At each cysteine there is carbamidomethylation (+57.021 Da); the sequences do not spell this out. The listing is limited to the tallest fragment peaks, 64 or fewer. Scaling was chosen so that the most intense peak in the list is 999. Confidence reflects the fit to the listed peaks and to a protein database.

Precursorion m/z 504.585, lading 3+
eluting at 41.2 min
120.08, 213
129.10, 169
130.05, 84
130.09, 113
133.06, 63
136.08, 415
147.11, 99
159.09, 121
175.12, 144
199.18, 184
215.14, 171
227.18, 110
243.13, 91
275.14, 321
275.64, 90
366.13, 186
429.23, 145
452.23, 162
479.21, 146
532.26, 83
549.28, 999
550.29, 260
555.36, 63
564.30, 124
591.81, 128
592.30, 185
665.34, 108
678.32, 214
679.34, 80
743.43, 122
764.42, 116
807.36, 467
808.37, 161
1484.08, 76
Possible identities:
* LLSDYIEEPNYR (prob. 0.99)
PTMs: none | Chemical formula: C68H102N16O23 | Share of listed intensity explained: 65% | Cleavages seen: 8 of 11 | Observed mass: 1510.733 Da | Order not shown by the fragments: S3-D4, N10-Y11
Identified fragments:
120.08, 213 "?"
129.10, 169 "?"
130.05, 84 "?"
130.09, 113 "?"
133.06, 63 "?"
136.08, 415 "immonium Y"
147.11, 99 "?"
159.09, 121 "?"
175.12, 144 "y1"
199.18, 184 "a2"
215.14, 171 "internal IE-CO"
227.18, 110 "b2"
243.13, 91 "internal IE"
275.14, 321 "y4^2"
275.64, 90 "?"
366.13, 186 "internal SDY"
429.23, 145 "b4"
452.23, 162 "y3"
479.21, 146 "internal LSDY"
532.26, 83 "?"
549.28, 999 "y4"
550.29, 260 "?"
555.36, 63 "?"
564.30, 124 "a5"
591.81, 128 "?"
592.30, 185 "b5"
665.34, 108 "?"
678.32, 214 "y5"
679.34, 80 "?"
743.43, 122 "?"
764.42, 116 "?"
807.36, 467 "y6"
808.37, 161 "?"
1484.08, 76 "?"

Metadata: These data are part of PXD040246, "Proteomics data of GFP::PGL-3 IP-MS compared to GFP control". Source species: Caenorhabditis elegans. Sample details: material: embryos; treatment: heat stress (26 °C); extract: GFP-Trap immunoprecipitation. The sample was digested using trypsin. Fragment spectra were generated by HCD and measured on Orbitrap Exploris 480.